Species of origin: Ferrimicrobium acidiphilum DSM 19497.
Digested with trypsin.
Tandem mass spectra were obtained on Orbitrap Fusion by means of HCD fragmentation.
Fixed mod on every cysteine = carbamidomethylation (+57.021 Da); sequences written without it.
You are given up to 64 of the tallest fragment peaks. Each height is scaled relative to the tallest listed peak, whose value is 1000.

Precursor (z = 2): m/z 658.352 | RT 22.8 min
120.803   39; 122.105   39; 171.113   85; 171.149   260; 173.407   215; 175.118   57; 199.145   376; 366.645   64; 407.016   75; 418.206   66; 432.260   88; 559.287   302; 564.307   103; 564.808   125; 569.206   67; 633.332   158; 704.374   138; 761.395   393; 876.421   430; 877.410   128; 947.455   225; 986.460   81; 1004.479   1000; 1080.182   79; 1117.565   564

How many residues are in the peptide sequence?
Its length is 14 residues.

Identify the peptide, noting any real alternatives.
VVIGADGANSSVAR
ID confidence: very strong
Other possibilities: none in contention

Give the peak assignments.
y11 (1004.48), y12 (1117.57), y9 (876.42), y8 (761.40), b2 (199.15), y12(2+) (559.29), a2 (171.15), y10 (947.46), y6 (633.33), y7 (704.37), y4 (432.26), IG internal (171.11), y11-H2O (986.46), y1 (175.12)